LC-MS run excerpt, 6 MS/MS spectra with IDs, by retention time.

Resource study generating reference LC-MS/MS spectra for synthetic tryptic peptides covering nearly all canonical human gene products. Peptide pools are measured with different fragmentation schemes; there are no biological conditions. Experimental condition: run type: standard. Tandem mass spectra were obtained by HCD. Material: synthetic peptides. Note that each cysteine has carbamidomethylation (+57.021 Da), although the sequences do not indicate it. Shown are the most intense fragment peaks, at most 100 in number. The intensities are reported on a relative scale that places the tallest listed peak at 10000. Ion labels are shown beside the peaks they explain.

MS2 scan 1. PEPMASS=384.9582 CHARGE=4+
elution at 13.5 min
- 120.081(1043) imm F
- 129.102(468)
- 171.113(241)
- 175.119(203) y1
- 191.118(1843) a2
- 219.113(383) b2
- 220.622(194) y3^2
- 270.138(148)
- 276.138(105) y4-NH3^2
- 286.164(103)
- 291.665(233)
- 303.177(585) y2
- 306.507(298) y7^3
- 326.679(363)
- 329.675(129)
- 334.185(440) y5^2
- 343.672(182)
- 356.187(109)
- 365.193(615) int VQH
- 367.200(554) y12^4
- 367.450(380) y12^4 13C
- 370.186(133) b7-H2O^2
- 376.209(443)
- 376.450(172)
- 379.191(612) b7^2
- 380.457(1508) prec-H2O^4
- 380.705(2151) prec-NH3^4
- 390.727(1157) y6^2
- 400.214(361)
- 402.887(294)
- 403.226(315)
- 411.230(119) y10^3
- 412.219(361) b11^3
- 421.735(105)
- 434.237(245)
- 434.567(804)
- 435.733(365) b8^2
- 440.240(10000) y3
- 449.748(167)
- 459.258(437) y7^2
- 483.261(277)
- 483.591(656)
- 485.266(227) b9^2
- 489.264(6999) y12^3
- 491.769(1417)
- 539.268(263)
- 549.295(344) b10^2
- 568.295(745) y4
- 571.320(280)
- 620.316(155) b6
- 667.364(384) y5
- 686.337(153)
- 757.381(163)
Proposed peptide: AFSRASHLVQHQR
Certainty: firm
Alternatives: none close

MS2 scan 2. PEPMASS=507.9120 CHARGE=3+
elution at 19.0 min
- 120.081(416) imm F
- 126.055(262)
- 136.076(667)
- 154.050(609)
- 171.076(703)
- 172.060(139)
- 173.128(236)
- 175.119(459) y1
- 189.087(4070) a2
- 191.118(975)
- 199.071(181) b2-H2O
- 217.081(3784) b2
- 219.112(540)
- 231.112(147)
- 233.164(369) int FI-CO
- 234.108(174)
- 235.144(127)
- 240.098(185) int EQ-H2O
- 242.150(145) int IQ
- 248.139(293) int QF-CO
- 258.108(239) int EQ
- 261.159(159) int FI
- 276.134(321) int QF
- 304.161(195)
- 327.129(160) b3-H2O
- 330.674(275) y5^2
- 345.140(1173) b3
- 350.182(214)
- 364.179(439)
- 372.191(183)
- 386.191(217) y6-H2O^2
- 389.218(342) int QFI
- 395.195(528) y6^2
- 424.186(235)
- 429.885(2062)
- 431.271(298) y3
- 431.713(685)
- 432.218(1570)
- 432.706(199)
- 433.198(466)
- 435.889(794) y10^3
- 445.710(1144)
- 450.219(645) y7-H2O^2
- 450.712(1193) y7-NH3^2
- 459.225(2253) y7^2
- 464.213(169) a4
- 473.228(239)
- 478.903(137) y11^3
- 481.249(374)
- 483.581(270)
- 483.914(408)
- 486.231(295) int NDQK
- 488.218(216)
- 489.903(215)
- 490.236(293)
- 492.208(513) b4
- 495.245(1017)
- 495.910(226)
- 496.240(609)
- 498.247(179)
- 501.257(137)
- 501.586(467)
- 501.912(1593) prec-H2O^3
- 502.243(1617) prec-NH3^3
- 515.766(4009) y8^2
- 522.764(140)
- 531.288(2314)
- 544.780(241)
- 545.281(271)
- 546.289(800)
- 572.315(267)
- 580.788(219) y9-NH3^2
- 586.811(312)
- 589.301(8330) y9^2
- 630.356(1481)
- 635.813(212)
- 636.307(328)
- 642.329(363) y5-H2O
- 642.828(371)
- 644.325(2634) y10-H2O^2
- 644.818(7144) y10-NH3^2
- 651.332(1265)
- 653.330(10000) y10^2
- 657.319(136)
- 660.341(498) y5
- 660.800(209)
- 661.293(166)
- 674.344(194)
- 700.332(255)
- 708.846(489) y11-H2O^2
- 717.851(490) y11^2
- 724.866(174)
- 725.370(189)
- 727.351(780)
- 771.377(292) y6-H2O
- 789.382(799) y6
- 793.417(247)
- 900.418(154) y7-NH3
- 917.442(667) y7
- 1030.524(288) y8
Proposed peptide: SEQFIQENDQKR
Certainty: firm
Alternatives: none close
Further peaks fit a co-eluting peptide: AFEKNHYVVGAER/3 at m/z 507.26, with b2 (219.112), y2 (304.161), y4 (432.218), y5 (531.288), y6 (630.356), b6 (727.351), y7 (793.417)

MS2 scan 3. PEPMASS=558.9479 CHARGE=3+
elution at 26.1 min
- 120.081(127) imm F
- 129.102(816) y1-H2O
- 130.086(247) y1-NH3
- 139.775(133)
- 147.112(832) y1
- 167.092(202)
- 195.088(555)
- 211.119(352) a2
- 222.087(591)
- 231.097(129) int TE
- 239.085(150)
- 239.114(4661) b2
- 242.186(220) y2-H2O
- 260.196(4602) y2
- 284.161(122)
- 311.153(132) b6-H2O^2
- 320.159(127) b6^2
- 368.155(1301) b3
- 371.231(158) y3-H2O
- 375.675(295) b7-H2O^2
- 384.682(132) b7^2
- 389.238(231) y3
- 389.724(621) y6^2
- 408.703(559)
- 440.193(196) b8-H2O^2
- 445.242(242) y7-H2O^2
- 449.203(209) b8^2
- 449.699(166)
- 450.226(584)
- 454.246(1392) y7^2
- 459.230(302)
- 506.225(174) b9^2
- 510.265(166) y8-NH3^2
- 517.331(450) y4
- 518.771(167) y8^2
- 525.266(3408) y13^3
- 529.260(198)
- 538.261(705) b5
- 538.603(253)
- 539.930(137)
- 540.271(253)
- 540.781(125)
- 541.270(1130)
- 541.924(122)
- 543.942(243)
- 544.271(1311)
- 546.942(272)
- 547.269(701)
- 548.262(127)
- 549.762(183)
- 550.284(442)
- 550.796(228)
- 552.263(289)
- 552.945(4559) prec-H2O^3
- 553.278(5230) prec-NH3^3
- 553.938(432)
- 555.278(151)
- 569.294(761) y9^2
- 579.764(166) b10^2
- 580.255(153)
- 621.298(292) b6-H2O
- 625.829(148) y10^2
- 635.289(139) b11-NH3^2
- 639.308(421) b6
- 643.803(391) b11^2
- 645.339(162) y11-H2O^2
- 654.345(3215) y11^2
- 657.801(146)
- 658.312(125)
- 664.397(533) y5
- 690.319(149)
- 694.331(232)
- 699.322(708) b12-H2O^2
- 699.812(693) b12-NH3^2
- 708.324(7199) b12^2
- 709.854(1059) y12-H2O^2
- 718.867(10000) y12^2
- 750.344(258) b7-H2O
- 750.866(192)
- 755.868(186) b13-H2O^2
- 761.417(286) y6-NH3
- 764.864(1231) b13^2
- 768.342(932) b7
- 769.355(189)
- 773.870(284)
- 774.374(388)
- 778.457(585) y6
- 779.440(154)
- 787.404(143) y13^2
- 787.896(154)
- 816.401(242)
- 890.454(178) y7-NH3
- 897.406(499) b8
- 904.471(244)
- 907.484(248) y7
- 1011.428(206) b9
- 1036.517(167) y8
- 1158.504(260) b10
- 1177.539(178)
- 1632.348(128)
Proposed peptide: THEGLTEENFKELK
Certainty: firm
Alternatives: none close

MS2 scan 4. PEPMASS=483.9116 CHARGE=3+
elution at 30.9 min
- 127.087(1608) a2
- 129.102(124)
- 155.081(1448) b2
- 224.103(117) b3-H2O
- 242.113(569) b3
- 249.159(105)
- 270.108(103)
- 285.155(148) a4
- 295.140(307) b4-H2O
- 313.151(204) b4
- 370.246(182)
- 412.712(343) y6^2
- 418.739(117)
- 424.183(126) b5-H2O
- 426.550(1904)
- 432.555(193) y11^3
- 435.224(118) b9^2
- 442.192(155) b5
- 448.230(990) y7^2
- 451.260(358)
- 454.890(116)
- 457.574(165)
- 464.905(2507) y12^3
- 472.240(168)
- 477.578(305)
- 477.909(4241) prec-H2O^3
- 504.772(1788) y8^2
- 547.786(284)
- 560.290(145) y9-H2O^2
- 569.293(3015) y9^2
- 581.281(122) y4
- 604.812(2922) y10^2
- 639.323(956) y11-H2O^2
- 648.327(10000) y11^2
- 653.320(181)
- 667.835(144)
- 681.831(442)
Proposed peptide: GPSAELASRYWGR
Certainty: firm
Alternatives: none close

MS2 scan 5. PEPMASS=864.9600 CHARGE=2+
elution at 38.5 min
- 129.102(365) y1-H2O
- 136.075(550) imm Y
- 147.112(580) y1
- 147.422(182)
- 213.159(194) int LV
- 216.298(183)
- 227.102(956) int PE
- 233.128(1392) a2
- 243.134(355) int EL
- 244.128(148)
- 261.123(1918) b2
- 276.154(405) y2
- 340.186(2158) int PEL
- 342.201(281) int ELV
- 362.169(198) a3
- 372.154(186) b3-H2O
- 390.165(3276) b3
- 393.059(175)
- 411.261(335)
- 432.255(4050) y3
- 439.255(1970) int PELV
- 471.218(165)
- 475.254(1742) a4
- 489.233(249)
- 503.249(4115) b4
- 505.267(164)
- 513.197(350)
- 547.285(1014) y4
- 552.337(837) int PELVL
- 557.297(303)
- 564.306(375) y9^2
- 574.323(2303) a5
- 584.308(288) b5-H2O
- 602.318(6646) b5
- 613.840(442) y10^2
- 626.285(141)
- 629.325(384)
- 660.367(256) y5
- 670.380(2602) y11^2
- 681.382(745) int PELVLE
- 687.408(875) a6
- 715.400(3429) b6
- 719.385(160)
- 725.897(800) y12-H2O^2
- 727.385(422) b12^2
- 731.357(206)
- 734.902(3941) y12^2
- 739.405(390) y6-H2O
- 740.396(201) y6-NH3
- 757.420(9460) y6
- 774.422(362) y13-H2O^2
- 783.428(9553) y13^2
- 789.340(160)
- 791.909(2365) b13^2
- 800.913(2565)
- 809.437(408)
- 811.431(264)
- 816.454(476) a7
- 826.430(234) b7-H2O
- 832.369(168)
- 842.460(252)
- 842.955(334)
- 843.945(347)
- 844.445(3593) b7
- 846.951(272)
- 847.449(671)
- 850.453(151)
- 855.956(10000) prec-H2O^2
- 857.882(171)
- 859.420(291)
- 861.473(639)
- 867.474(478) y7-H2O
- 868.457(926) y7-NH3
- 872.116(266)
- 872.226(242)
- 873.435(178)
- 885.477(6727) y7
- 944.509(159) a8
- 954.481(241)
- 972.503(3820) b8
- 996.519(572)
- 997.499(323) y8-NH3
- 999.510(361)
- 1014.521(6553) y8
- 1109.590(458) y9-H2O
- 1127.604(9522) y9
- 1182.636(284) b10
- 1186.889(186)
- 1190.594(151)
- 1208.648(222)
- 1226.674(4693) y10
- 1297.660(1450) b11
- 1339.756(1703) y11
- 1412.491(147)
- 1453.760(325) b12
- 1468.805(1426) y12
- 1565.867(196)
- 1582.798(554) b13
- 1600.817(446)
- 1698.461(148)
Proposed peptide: YPELVLEQPLDREK
Certainty: firm
Alternatives: none close

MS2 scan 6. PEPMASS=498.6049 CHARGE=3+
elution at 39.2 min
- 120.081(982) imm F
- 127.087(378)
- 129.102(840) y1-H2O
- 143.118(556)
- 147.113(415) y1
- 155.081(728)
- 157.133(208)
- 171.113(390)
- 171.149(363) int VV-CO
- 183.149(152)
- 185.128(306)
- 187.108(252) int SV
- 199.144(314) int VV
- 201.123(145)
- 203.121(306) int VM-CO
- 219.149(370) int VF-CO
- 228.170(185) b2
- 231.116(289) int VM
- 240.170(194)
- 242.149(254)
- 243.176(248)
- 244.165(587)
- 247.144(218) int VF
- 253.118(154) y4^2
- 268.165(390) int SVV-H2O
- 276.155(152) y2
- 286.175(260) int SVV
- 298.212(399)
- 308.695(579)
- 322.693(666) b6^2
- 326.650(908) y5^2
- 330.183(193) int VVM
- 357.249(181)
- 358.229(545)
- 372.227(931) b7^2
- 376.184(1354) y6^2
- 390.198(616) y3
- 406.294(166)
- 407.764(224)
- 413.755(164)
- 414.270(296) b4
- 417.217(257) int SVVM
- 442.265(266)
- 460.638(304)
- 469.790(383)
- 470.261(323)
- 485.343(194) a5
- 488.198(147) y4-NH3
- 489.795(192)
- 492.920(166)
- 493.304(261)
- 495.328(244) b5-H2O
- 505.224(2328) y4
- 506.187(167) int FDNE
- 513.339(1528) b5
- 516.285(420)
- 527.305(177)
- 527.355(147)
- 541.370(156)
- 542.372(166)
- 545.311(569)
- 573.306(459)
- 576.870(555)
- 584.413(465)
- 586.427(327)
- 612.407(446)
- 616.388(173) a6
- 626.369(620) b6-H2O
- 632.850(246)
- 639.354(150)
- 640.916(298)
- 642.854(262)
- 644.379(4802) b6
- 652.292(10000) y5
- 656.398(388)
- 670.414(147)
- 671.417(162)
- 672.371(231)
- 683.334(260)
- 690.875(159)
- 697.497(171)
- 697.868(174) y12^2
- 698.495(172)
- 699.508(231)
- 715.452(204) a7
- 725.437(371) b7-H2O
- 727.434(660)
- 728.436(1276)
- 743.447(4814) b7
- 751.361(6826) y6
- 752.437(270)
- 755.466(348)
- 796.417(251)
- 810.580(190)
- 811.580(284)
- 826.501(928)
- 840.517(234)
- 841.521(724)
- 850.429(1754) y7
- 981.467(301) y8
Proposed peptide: VKSVVMVVFDNEK
Certainty: firm
Alternatives: none close